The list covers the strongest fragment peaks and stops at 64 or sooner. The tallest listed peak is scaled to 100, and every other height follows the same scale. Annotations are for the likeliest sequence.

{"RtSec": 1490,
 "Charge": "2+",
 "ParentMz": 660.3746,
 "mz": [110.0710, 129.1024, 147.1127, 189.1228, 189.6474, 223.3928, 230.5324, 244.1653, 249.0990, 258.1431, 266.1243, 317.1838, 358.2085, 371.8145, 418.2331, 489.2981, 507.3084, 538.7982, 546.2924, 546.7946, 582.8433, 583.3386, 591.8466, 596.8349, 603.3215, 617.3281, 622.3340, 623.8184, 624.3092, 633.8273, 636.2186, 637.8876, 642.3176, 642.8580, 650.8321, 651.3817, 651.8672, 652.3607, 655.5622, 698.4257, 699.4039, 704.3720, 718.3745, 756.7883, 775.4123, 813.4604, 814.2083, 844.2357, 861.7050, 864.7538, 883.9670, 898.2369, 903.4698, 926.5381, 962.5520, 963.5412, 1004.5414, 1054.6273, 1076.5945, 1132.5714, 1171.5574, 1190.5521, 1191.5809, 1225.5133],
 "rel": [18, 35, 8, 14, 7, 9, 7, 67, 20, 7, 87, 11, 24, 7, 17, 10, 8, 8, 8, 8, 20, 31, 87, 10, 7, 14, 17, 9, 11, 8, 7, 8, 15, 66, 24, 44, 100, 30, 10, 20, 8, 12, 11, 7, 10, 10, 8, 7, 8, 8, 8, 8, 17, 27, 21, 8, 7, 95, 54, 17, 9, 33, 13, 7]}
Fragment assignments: {"147.1127": "y1 +K", "244.1653": "y2 +P", "358.2085": "y3 +N", "698.4257": "y6 +NIL", "813.4604": "y7 +D", "926.5381": "y8 +L", "1054.6273": "y9 +K", "591.8466": "y10(2+) +Q", "266.1243": "b2 +HQ", "507.3084": "b4 +KL", "622.3340": "b5 +D", "962.5520": "b8 +NIL", "1076.5945": "b9 +N", "538.7982": "b9(2+)", "129.1024": "y1-H2O", "582.8433": "y10-H2O(2+)", "583.3386": "y10-NH3(2+)", "249.0990": "b2-NH3", "489.2981": "b4-H2O", "718.3745": "b6-H2O", "651.3817": "precursor-H2O(2+)", "651.8672": "precursor-NH3(2+)", "110.0710": "H immonium"}
Candidate: HQKLDNILNPK
Confidence: high
PTMs: none
Precursor error: -0.8 ppm
Bonds covered: 8 of 10
Residues whose order the peaks leave open: N6-L8

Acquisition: Sample conditions: run type: standard. Fragmentation | HCD. No biological sample was used; the peptides were synthesised.